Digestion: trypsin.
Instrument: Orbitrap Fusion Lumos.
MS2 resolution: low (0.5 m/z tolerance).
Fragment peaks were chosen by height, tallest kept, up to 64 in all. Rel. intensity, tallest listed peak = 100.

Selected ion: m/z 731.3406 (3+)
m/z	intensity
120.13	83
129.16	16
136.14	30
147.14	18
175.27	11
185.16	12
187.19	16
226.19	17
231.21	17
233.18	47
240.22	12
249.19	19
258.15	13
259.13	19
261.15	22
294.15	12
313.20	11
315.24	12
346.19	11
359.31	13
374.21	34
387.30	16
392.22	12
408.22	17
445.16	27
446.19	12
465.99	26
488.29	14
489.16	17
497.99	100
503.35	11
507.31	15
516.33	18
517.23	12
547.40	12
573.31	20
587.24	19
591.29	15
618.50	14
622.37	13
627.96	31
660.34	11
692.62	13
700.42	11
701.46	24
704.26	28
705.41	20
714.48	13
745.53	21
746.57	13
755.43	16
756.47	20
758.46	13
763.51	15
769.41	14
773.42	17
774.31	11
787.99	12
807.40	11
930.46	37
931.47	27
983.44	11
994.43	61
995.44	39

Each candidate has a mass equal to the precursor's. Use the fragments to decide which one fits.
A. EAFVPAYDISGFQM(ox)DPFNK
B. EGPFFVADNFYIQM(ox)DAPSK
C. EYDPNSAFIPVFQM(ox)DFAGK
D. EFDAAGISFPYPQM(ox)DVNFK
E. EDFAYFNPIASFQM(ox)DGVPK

Answer: D
The number of matched b and y ions is 3 for A, 6 for B, 2 for C, 13 for D and 4 for E.

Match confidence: 99%
Ion assignments:
ion	m/z
y_1 +K	147.14
y_2 +F	294.15
y_3 +N	408.22
y_4 +V	507.31
y_5 +D	622.37
y_6 +M(ox)	769.41
y_8 +PQ	994.43
y_8^2	497.99
y_10^2 +PY	627.96
y_11^2 +F	701.46
b_3 +EFD	392.22
b_6 +AAG	591.29
b_7 +I	704.26
y_1-H2O	129.16
b_2-H2O	259.13
b_3-H2O	374.21
b_4-H2O	445.16
a_2	249.19
immonium F	120.13
immonium Y	136.14
y_8 M+1	995.44